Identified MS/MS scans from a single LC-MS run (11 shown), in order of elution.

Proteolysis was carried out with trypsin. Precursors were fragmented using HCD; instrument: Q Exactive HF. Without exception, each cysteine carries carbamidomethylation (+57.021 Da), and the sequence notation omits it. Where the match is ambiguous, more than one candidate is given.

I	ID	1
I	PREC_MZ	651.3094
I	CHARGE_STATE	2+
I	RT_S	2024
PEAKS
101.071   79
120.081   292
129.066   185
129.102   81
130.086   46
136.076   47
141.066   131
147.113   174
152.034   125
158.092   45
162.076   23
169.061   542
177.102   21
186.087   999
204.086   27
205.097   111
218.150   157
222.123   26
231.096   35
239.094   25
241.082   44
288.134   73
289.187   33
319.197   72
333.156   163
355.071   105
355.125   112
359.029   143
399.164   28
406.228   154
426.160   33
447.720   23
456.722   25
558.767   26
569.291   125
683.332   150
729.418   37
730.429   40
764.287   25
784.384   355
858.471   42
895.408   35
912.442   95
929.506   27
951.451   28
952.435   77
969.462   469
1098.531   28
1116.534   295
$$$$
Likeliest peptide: GQFGQTNYSTAK
ID confidence: 0.99
Assigned peaks:
- b2, 186.09
- b2-NH3, 169.06
- y9, 969.46
- y7, 784.38
- y10, 1116.53
- F immonium, 120.08
- y1, 147.11
- b3, 333.16
- y2, 218.15
- y4, 406.23
- y6, 683.33
- y5, 569.29
- int(FG), 205.10
- y8, 912.44
- y1-H2O, 129.10
- Q immonium, 101.07
- y9-NH3, 952.44
- y3, 319.20
- Y immonium, 136.08
- y1-NH3, 130.09
- a2, 158.09
- y8-NH3, 895.41
- y9-H2O, 951.45
- y10-H2O, 1098.53
- y10++, 558.77
- y8++, 456.72
- y8-H2O++, 447.72
- int(FG-CO), 177.10

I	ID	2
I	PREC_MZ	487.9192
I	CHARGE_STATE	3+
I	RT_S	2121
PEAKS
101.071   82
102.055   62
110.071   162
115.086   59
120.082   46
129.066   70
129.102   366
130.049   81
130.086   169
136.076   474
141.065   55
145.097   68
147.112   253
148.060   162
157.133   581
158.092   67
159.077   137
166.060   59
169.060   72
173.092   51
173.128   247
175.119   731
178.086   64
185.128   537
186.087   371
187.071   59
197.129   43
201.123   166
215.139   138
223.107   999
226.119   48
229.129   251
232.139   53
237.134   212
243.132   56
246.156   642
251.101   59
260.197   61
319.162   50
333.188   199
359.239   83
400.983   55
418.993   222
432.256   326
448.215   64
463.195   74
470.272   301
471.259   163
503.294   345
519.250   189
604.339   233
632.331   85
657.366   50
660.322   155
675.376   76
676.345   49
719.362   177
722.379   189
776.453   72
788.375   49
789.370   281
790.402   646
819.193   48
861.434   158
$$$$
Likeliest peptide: VHTTYGQATAVTGR
ID confidence: 0.99
Assigned peaks:
- y1, 175.12
- Y immonium, 136.08
- y5, 503.29
- y4, 432.26
- y6, 604.34
- b2, 237.13
- y3, 333.19
- H immonium, 110.07
- Q immonium, 101.07
- y7, 675.38
- y1-NH3, 158.09
- y2, 232.14
- y7-H2O, 657.37
Probable co-eluting peptide: IAASLASGER, charge 2, m/z 487.77; its peaks: b2 185.13, y4 448.22, y5 519.25, y6 632.33, y7 719.36, y8 790.40

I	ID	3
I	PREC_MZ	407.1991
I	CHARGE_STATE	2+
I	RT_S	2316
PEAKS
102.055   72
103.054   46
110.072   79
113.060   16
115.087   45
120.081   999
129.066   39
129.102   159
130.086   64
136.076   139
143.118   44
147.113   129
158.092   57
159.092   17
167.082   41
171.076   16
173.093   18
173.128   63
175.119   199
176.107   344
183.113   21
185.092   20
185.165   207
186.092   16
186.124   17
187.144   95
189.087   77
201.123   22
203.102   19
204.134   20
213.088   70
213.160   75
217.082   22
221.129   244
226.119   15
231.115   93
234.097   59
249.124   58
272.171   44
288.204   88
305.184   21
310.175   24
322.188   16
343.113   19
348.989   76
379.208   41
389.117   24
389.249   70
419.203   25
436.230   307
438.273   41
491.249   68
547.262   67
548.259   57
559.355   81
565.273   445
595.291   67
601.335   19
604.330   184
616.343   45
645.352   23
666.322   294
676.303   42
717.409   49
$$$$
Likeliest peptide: FTEGGFR
ID confidence: 0.99
Assigned peaks:
- F immonium, 120.08
- y5, 565.27
- y4, 436.23
- y6, 666.32
- a2, 221.13
- y1, 175.12
- b2-H2O, 231.12
- E immonium, 102.06
- y5-H2O, 547.26
- b2, 249.12
- y1-NH3, 158.09
- y3, 379.21
- y4-NH3, 419.20
- y2, 322.19

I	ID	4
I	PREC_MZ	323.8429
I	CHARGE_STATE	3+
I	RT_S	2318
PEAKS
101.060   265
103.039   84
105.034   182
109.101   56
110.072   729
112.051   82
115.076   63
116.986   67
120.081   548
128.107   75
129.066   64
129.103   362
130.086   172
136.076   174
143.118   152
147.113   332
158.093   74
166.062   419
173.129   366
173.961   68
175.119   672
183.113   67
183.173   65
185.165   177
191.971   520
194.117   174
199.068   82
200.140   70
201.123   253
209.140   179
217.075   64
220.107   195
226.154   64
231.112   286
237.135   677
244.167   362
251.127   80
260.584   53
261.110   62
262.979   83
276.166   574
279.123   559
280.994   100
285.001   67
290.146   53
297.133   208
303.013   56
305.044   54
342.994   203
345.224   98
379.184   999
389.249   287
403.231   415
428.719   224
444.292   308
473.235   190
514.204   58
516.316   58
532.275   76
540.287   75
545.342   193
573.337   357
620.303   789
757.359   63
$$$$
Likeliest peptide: IVHFDNPK
ID confidence: 0.99
Assigned peaks:
- y6++, 379.18
- y5, 620.30
- H immonium, 110.07
- F immonium, 120.08
- y1-H2O, 129.10
- y2, 244.17
- y1, 147.11
- y7++, 428.72
- y4, 473.24
- a2, 185.17
- y1-NH3, 130.09
- y2-H2O, 226.15
- y6, 757.36
- int(HFDN), 514.20

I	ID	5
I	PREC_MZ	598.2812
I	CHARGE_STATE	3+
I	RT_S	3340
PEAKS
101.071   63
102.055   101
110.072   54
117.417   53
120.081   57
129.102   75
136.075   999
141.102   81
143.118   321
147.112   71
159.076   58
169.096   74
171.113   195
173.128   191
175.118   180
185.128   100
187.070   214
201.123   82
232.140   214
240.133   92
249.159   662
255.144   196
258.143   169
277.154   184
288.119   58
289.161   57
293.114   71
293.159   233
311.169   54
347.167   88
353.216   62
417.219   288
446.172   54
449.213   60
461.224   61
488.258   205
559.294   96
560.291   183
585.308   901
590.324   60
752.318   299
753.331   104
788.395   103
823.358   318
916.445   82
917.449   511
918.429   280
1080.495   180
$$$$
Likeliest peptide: LAYCGVETGEQPAGAGGR
ID confidence: 0.90
Assigned peaks:
- Y immonium, 136.08
- y7, 585.31
- y5, 417.22
- y7++, 293.16
- y2, 232.14
- y6, 488.26
- y1, 175.12
- E immonium, 102.06
- b2, 185.13
- Q immonium, 101.07
- int(ETG), 288.12
- y3, 289.16
- int(CGVE), 446.17

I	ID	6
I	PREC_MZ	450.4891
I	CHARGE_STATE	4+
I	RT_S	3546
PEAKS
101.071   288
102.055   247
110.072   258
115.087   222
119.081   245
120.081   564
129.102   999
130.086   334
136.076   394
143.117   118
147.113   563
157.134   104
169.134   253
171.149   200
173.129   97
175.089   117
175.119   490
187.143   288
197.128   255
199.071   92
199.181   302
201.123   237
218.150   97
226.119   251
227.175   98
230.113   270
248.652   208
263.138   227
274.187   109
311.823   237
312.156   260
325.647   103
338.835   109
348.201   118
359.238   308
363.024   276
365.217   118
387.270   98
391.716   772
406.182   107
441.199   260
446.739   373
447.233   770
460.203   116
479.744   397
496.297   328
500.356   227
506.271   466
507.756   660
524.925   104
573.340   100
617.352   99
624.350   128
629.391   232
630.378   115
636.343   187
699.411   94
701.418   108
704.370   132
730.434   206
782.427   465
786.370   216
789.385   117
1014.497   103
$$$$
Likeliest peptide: LVKDTEVPQTHADFAK
ID confidence: 0.90
Assigned peaks:
- y1-H2O, 129.10
- y9++, 507.76
- F immonium, 120.08
- y1, 147.11
- y1-NH3, 130.09
- Q immonium, 101.07
- H immonium, 110.07
- E immonium, 102.06
- y2-NH3, 201.12
- y3, 365.22
- y7, 789.39
- y9+++, 338.84
- y9, 1014.50
- y2, 218.15

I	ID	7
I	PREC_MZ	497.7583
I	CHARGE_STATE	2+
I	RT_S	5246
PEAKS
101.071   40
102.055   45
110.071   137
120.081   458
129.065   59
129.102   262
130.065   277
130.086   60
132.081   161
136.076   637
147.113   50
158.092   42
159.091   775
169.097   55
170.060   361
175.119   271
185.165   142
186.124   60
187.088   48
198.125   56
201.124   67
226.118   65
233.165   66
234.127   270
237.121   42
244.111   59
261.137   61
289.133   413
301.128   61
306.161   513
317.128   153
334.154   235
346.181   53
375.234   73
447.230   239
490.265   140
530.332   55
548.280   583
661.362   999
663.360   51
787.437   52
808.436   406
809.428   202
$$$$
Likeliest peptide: WFLTTGNR
ID confidence: 0.99
Assigned peaks:
- y6, 661.36
- W immonium, 159.09
- b4, 548.28
- a2, 306.16
- F immonium, 120.08
- y7, 808.44
- y1, 175.12
- y4, 447.23
- b2, 334.15
- y3, 346.18
- y1-NH3, 158.09

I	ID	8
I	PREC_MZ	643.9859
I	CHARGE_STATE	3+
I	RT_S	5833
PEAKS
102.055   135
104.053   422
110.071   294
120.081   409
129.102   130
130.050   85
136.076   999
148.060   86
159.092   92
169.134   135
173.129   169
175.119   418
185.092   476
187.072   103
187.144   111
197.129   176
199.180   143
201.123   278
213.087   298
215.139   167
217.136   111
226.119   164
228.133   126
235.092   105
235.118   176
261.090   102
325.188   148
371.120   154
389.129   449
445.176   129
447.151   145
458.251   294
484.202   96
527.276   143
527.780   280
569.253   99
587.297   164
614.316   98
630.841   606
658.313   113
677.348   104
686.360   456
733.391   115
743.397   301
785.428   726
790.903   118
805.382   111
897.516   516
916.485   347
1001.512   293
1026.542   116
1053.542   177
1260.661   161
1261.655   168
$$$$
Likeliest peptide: DPMTPQPHEPDINALVR
ID confidence: 0.90
Assigned peaks:
- y11++, 630.84
- y8, 897.52
- a2, 185.09
- y12-NH3++, 686.36
- M immonium, 104.05
- y1, 175.12
- y13++, 743.40
- b2, 213.09
- H immonium, 110.07
- y11 isotope, 1261.66
- y11, 1260.66
- E immonium, 102.06
- b4, 445.18
- y9, 1026.54

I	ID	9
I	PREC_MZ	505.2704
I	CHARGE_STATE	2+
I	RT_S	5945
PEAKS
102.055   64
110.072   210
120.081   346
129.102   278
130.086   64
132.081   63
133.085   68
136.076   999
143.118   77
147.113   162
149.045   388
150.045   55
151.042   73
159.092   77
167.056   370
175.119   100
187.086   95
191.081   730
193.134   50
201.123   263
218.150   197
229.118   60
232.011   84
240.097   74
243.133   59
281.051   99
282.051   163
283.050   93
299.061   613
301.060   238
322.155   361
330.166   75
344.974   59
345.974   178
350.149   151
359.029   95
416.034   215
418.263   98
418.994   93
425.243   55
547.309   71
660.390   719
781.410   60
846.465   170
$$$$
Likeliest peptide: YWLESIAK
ID confidence: 0.99
Assigned peaks:
- Y immonium, 136.08
- y6, 660.39
- a2, 322.16
- y1-H2O, 129.10
- y2-NH3, 201.12
- y2, 218.15
- y7, 846.47
- y1, 147.11
- b2, 350.15
- y4, 418.26
- W immonium, 159.09
- int(LES), 330.17
- y5, 547.31
- E immonium, 102.06
- y1-NH3, 130.09

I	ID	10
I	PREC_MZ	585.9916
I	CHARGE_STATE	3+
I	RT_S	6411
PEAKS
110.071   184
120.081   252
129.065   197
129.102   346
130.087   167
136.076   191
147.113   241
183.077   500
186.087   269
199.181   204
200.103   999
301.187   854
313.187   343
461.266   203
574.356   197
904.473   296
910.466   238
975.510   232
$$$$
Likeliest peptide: AQILGLANAGGDTINSIK
ID confidence: 0.90
Assigned peaks:
- b2, 200.10
- b2-NH3, 183.08
- y1-H2O, 129.10
- b3, 313.19
- y9, 904.47
- int(AN), 186.09
- y1, 147.11
- y10, 975.51
- int(AG), 129.07
- y5, 574.36
- y1-NH3, 130.09

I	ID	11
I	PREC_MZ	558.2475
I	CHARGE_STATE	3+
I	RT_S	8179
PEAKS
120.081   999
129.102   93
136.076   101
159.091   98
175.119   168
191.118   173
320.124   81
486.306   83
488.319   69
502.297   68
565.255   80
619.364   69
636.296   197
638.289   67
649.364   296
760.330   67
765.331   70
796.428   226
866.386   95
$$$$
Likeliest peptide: AFGDWMVTEAMMQR
ID confidence: 0.90
Assigned peaks:
- F immonium, 120.08
- y5, 636.30
- a2, 191.12
- y1, 175.12
- W immonium, 159.09
- y7, 866.39
- int(FGD), 320.12
- y4, 565.26
- y6, 765.33